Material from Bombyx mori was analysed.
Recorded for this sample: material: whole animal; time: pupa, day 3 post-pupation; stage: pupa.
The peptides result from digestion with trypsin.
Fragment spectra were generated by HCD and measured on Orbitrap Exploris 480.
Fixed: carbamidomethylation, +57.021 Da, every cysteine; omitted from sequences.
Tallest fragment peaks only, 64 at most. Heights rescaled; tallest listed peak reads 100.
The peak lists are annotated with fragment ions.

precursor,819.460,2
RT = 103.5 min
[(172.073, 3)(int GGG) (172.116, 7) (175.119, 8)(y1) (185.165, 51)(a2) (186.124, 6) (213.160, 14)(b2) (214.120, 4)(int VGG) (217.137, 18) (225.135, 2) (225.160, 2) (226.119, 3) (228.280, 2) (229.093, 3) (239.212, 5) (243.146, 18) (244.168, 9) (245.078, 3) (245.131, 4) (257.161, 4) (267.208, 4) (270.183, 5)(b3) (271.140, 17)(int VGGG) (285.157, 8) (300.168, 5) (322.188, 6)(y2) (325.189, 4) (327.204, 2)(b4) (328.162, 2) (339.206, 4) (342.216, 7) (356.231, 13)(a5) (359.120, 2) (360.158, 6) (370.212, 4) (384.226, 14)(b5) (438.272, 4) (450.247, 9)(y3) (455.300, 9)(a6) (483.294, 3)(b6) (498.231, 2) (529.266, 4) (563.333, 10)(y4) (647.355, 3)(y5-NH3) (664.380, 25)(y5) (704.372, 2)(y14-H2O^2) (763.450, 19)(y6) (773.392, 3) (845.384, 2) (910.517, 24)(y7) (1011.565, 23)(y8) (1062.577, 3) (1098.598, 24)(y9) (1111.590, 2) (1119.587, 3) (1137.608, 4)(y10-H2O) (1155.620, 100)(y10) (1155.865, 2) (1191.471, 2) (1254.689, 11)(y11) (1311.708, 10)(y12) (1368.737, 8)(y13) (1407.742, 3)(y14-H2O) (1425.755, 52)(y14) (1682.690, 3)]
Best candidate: LVGGGVGSTFVTLQFR (0.90)
Mods: none | Explained intensity: 75% | Cleavages seen: 14 of 15 | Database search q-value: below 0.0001